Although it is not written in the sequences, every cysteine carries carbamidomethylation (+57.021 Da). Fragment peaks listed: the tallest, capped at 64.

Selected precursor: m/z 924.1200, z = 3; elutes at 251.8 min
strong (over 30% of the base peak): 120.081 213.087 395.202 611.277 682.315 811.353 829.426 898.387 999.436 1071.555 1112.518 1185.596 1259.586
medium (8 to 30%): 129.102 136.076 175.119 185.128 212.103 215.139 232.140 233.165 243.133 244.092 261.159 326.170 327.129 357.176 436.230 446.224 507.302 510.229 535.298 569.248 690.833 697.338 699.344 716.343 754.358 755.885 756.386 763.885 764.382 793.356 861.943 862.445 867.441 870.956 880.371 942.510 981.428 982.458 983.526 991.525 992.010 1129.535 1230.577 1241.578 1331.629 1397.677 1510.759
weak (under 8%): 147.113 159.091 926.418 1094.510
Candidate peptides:
- KLSEEEILENPDLFLTSEATDYGR with an M+1 precursor (fairly confident)
Calculated monoisotopic mass: 2768.3392 Da
Explained intensity: 76%
Bond coverage: 17 of 23
Organism: Homo sapiens
Observed mass: 2769.338 Da (M+1 peak)
Assignments:
Imm-F	120.081
Imm-Y	136.076
y1	175.119
int NP	212.103
int PD	213.087
int LT	215.139
y2	232.140
int LF-28	233.165
int EI	243.133
int EN	244.092
int LF	261.159
int PDL	326.170
int NPD	327.129
int LEN	357.176
y3	395.202
y4	510.229
y5	611.277
y6	682.315
b12-17^2+	690.833
b12^2+	699.344
b6	716.343
b13^2+	755.885
b13^2+ M+1	756.386
y7	811.353
b7	829.426
y8-18	880.371
y8	898.387
b8	942.510
y9-18	981.428
y9	999.436
b9	1071.555
y10-18	1094.510
y10	1112.518
b10	1185.596
y11-18	1241.578
y11	1259.586
b12	1397.677
b13	1510.759

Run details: Sample source (organism): Homo sapiens. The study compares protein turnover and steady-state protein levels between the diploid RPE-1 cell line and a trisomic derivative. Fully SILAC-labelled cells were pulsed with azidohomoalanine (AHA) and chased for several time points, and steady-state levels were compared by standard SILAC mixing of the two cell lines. Recorded for this sample: material: cells. Peptides were produced with trypsin as the protease. Fragmentation type: HCD.